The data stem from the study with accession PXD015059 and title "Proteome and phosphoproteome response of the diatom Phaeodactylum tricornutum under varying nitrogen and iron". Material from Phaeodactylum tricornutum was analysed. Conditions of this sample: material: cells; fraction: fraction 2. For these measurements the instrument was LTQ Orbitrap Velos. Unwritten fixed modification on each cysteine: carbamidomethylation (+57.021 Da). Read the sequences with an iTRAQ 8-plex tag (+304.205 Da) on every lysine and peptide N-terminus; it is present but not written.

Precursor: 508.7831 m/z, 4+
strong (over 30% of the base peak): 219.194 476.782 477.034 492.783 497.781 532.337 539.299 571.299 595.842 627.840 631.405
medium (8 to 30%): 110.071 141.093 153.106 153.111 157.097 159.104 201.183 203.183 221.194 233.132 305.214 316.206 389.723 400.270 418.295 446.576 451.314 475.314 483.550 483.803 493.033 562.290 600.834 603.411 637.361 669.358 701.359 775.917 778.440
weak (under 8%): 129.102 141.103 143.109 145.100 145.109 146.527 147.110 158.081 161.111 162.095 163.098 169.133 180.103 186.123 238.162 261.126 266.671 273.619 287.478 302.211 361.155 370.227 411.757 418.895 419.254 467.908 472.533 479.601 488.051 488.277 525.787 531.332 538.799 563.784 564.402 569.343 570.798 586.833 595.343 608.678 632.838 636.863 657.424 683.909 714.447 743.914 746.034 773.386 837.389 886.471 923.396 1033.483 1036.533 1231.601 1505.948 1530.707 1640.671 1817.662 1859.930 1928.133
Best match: IGGVM[Oxidation]IM[Oxidation]GDRGTGK (high)
Mods: oxidation on M5 and oxidation on M7
Molecular formula: C71[13C]14H150N24[15N]2O26S2
Precursor mass error: -1.6 ppm
Bonds covered: 9 of 13
Observed mass: 2031.103 Da
Residues whose order the peaks leave open: G8-D9, R10-G13
Assigned peaks:
451.314 y1 +K
411.757 y5²⁺
497.781 y7²⁺ +GD
571.299 y8²⁺ +M[Oxidation]
627.840 y9²⁺ +I
418.895 y9³⁺
701.359 y10²⁺ +M[Oxidation]
467.908 y10³⁺
418.295 b1 +I
475.314 b2 +G
532.337 b3 +G
631.405 b4 +V
778.440 b5 +M[Oxidation]
539.299 y8-CH4SO²⁺
562.290 y8-H2O²⁺
595.842 y9-CH4SO²⁺
669.358 y10-CH4SO²⁺
714.447 b5-CH4SO
603.411 a4
492.783 precursor-CH4SO⁴⁺
361.155 int(GGVM[Oxidation])
305.214 tag ion
493.033 precursor-CH4SO⁴⁺+i